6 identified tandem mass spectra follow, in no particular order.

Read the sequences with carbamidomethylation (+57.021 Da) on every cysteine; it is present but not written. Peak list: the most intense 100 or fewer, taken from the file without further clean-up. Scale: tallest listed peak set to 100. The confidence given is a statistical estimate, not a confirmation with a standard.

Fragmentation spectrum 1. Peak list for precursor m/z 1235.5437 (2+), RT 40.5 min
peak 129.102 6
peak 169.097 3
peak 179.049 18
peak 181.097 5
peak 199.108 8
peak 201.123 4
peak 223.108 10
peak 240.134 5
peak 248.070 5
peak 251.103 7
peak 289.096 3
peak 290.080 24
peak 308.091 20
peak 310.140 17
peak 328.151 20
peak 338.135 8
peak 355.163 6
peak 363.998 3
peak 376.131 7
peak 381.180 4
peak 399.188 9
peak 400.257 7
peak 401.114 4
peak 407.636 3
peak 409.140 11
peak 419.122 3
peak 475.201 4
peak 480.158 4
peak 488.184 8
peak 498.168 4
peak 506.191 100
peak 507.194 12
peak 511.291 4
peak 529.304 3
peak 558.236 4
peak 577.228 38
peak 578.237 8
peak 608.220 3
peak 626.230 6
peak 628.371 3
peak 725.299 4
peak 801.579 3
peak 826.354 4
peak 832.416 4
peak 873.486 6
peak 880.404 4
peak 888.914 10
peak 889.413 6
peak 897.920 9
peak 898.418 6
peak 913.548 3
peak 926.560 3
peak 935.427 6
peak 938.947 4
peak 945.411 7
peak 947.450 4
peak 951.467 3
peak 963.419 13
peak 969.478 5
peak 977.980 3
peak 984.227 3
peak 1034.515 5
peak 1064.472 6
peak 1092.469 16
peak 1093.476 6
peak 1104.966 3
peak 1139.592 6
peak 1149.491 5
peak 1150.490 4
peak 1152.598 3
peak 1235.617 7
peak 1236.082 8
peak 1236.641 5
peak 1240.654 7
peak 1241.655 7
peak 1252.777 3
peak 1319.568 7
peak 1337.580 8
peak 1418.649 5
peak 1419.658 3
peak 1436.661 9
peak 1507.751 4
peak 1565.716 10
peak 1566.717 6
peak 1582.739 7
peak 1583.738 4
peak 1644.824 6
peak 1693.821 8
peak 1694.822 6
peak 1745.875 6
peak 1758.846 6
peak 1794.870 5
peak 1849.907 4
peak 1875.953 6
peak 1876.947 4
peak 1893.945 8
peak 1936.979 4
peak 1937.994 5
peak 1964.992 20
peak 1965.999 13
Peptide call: SYSCQVTHEGSTVEKTVAPTEC
Chance of being right: 99%
PTMs: only the fixed ones; Precursor error: -2.4 ppm
Assignments:
506.191  y4
577.228  y5
290.080  y2-H2O
328.151  int(PTE)
308.091  y2
179.049  y1
310.140  a3
963.419  b8
507.194  y4 iso1
409.140  y3
223.108  a2
888.914  b16-H2O++
399.188  int(APTE)
897.920  b16++
338.135  b3
488.184  y4-H2O
199.108  int(PT)
251.103  b2
376.131  int(SCQ)
400.257  int(KTVA)
626.230  b5
898.418  b16++ iso1
889.413  b16-H2O++ iso1
181.097  int(PT-H2O)
248.070  int(SC)
201.123  int(VT)
480.158  b4-H2O
826.354  b7
475.201  int(SCQV)
947.450  b17++
725.299  b6
498.168  b4
608.220  b5-H2O
169.097  int(AP)
289.096  int(CQ)
977.980  y18-H2O++

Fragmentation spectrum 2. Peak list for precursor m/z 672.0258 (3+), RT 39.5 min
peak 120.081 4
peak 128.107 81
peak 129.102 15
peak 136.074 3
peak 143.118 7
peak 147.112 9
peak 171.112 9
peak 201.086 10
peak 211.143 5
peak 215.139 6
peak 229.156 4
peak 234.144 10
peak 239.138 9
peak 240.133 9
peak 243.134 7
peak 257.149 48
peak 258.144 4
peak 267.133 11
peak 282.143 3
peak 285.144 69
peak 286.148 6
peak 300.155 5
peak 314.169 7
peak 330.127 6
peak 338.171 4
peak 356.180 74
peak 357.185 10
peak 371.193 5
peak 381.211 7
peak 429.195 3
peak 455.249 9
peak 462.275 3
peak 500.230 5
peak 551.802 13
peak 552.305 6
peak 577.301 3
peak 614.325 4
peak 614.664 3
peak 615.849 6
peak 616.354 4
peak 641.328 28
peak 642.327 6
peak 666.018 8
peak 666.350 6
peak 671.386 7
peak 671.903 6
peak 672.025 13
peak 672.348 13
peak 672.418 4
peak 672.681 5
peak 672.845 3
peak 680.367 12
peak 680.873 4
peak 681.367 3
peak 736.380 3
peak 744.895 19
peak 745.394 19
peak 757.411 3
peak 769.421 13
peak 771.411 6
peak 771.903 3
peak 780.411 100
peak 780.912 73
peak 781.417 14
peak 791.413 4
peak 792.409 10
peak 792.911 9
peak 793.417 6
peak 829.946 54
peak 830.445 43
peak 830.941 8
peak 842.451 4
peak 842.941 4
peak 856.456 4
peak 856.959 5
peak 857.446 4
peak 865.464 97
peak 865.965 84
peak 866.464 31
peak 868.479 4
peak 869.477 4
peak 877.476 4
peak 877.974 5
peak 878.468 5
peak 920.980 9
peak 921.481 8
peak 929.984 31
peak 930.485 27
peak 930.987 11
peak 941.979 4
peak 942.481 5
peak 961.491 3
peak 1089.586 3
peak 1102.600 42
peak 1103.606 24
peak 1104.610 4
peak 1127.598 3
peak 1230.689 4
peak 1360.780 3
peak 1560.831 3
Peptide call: (ac)-LEAVAEEKPHVKPYFSK
Chance of being right: 99%
PTMs: acetylation on the N-terminus; Precursor error: -0.8 ppm
Assignments:
780.411  y13++
865.464  y15++
865.965  y15++ iso1
128.107  a1
356.180  b3
780.912  y13++ iso1
285.144  b2
829.946  y14++
257.149  a2
830.445  y14++ iso1
1102.600  y9
866.464  y15++ iso2
929.984  y16++
641.328  y5
930.485  y16++ iso1
1103.606  y9 iso1
744.895  y12++
745.394  y12++ iso1
129.102  y1-H2O
781.417  y13++ iso2
551.802  y9++
672.025  p+++
769.421  y6
680.367  y11++
930.987  y16++ iso2
267.133  b2-H2O
234.144  y2
201.086  int(EA)
357.185  b3 iso1
240.133  int(EK-H2O)
171.112  int(AV)
147.112  y1
455.249  b4
920.980  y16-H2O++
830.941  y14++ iso2
666.018  p-H2O+++
921.481  y16-H2O++ iso1
381.211  y3
143.118  int(AV-CO)
286.148  b2 iso1
642.327  y5 iso1
330.127  int(AEE)
771.411  y13-H2O++
615.849  y10++
552.305  y9++ iso1
666.350  p-H2O+++ iso1
300.155  int(EAV)
856.959  y15-NH3++
371.193  int(EAVA)
1104.610  y9 iso2
338.171  b3-H2O
869.477  y7 iso1
680.873  y11++ iso1
616.354  y10++ iso1
856.456  y15-H2O++
868.479  y7
120.081  imm(F)
614.325  b11-H2O++
1230.689  y10
258.144  int(EK)
771.903  y13-NH3++
282.143  int(EAV-H2O)
136.074  imm(Y)
736.380  y12-NH3++
429.195  int(VAEE)

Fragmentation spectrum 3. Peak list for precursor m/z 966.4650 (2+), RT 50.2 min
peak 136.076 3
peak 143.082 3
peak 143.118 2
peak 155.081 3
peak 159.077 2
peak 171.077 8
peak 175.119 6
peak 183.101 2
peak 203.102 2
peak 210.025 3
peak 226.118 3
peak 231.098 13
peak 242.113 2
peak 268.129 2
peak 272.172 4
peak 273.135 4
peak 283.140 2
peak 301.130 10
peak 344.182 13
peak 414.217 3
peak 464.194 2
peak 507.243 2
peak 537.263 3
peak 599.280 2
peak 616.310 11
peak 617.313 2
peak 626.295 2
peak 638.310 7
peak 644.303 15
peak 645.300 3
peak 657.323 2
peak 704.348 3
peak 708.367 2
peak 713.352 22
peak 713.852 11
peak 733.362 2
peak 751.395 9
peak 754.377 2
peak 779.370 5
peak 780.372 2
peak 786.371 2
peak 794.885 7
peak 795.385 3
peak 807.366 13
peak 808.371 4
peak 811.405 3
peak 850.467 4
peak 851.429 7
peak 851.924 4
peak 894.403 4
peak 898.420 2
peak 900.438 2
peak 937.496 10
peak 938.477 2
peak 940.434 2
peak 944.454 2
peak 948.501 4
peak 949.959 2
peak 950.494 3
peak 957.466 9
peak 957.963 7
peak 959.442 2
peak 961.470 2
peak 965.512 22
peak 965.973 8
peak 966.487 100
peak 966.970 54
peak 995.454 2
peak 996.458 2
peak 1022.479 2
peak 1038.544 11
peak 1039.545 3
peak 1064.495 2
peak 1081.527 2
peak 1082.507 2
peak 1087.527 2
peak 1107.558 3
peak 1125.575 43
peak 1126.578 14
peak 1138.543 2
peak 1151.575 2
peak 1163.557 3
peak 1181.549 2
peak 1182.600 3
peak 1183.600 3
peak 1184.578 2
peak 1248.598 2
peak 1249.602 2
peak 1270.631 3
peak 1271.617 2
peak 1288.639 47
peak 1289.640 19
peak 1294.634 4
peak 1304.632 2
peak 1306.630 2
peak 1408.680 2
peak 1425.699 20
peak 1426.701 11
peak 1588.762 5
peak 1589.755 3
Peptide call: TELYHYSTSVITSSSTR
Chance of being right: 90%
PTMs: none; Precursor error: -6.1 ppm
Assignments:
1288.639  y12
1125.575  y11
713.352  y13++
1425.699  y13
1289.640  y12 iso1
644.303  b5
1126.578  y11 iso1
231.098  b2
807.366  b6
344.182  b3
713.852  y13++ iso1
1038.544  y10
1426.701  y13 iso1
616.310  a5
937.496  y9
301.130  int(YH)
751.395  y7
957.466  p-H2O++
638.310  y6
851.429  y15++
794.885  y14++
957.963  p-H2O++ iso1
175.119  y1
1588.762  y14
779.370  a6
273.135  int(YH-CO)
851.924  y15++ iso1
894.403  b7
850.467  y8
808.371  b6 iso1
1294.634  b11
1039.545  y10 iso1
537.263  y5
704.348  y13-H2O++
795.385  y14++ iso1
1589.755  y14 iso1
1107.558  y11-H2O
136.076  imm(Y)
414.217  int(LYH)
1270.631  y12-H2O
626.295  b5-H2O
507.243  b4
995.454  b8
203.102  a2
1181.549  b10
617.313  a5 iso1
1408.680  y13-NH3
464.194  int(YHY)
786.371  y14-NH3++
1271.617  y12-NH3
996.458  b8 iso1
780.372  a6 iso1

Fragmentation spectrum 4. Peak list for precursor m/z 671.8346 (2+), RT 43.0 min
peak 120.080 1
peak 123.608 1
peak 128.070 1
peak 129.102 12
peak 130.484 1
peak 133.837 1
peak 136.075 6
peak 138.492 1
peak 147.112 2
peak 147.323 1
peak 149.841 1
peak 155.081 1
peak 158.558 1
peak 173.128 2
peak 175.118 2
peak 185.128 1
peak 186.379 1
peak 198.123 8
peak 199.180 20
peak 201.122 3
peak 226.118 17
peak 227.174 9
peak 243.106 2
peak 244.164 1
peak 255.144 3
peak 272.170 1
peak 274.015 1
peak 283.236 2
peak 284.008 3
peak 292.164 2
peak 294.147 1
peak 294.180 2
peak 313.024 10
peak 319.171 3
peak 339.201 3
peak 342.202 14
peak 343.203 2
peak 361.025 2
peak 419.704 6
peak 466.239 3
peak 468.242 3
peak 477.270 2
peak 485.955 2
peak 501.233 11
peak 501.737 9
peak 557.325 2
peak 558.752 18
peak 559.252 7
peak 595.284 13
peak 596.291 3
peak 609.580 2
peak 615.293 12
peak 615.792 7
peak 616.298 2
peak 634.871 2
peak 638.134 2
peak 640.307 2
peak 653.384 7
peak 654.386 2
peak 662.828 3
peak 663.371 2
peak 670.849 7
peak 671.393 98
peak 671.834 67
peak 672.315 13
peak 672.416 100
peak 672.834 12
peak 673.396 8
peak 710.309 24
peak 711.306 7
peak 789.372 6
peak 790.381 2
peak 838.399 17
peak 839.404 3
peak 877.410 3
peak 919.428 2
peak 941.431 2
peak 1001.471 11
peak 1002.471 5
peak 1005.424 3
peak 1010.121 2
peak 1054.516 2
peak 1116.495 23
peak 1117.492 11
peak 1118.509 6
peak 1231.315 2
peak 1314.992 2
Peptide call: LLDYKDEFSGR
Chance of being right: 99%
PTMs: none; Precursor error: -1.4 ppm
Assignments:
671.834  p++
710.309  y6
1116.495  y9
199.180  a2
558.752  y9++
838.399  y7
342.202  b3
595.284  y5
615.293  y10++
1001.471  y8
501.233  y8++
1117.492  y9 iso1
501.737  y8++ iso1
227.174  b2
711.306  y6 iso1
559.252  y9++ iso1
615.792  y10++ iso1
419.704  y7++
136.075  imm(Y)
1002.471  y8 iso1
466.239  y4
596.291  y5 iso1
839.404  y7 iso1
662.828  p-H2O++
319.171  y3
616.298  y10++ iso2
343.203  b3 iso1
175.118  y1
292.164  int(YK)
120.080  imm(F)

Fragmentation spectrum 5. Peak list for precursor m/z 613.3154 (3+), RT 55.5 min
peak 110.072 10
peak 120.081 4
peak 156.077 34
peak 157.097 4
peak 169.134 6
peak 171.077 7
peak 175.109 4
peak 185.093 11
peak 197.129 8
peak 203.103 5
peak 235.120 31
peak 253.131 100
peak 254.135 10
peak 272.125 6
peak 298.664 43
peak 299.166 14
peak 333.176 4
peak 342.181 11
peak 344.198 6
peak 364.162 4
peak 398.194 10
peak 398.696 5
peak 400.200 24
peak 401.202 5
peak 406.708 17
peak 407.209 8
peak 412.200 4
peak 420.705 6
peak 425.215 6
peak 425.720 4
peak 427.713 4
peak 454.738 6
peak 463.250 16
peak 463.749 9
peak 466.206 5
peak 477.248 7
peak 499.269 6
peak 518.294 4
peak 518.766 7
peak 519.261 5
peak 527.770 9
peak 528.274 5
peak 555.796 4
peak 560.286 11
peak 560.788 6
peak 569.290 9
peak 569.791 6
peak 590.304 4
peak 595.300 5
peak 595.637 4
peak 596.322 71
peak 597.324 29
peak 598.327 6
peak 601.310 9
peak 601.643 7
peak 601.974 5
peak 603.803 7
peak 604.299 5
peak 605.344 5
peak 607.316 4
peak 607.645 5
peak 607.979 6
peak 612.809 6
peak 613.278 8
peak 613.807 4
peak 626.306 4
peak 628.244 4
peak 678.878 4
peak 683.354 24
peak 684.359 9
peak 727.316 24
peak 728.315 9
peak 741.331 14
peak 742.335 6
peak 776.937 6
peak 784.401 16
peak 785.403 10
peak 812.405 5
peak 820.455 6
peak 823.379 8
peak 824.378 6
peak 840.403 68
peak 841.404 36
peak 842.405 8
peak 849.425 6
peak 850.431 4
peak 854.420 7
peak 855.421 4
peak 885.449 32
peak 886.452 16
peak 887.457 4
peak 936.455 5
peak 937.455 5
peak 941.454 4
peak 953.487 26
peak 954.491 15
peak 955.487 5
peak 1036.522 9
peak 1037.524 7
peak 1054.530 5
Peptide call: VDNHFNLLTTSPVFPH
Chance of being right: 99%
PTMs: none; Precursor error: +4.6 ppm
Assignments:
253.131  y2
596.322  y5
840.403  b7
298.664  y5++
841.404  b7 iso1
156.077  y1
885.449  y8
235.120  y2-H2O
597.324  y5 iso1
953.487  b8
683.354  y6
400.200  y3
727.316  b6
784.401  y7
886.452  y8 iso1
954.491  b8 iso1
299.166  y5++ iso1
342.181  y6++
185.093  int(SP)
254.135  y2 iso1
110.072  imm(H)
785.403  y7 iso1
1036.522  b9-H2O
728.315  b6 iso1
684.359  y6 iso1
527.770  b9++
569.290  b10-H2O++
842.405  b7 iso2
197.129  int(PV)
823.379  b7-NH3
1037.524  b9-H2O iso1
518.766  b9-H2O++
477.248  b8++
598.327  y5 iso2
499.269  y4
420.705  b7++
607.979  p-NH3+++ iso1
169.134  int(PV-CO)
824.378  b7-NH3 iso1
344.198  int(PVF)
569.791  b10-H2O++ iso1
528.274  b9++ iso1
607.645  p-NH3+++
812.405  a7
519.261  b9-NH3++
955.487  b8 iso2
936.455  b8-NH3
1054.530  b9
401.202  y3 iso1
466.206  b4
203.103  int(TT)
937.455  b8-NH3 iso1
607.316  p-H2O+++
175.109  int(TT-CO)
364.162  b6++
333.176  y6-H2O++
887.457  y8 iso2
157.097  int(SP-CO)
120.081  imm(F)

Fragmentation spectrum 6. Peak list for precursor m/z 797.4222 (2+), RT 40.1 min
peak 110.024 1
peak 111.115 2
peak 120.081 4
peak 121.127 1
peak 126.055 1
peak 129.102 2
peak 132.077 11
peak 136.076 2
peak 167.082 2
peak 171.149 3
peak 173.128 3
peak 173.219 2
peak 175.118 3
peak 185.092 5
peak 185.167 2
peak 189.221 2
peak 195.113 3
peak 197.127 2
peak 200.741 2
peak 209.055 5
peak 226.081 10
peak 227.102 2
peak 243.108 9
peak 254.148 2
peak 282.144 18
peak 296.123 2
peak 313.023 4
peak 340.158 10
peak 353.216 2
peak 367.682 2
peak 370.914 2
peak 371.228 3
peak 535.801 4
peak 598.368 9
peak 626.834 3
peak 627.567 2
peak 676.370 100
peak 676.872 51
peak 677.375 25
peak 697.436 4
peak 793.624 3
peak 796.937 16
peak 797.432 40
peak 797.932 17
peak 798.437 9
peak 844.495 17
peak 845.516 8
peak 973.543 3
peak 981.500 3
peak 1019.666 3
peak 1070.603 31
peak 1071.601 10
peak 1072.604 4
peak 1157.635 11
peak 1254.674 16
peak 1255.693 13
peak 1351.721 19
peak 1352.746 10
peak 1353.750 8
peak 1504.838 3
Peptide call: NQPPSPEFVARPVGV
Chance of being right: 99%
PTMs: none; Precursor error: -0.8 ppm
Assignments:
676.370  y13++
676.872  y13++ iso1
1070.603  y10
677.375  y13++ iso2
1351.721  y13
282.144  int(PPS)
844.495  y8
1254.674  y12
1157.635  y11
226.081  b2-NH3
340.158  b3
1071.601  y10 iso1
243.108  b2
598.368  y6
185.092  int(PS)
120.081  imm(F)
1072.604  y10 iso2
697.436  y7
535.801  y10++
195.113  int(PP)
371.228  y4
973.543  y9
167.082  int(PS-H2O)
197.127  int(PV)
353.216  y4-H2O
227.102  int(PE)
254.148  int(PVG)

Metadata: This one is from Homo sapiens. Fragmentation: HCD.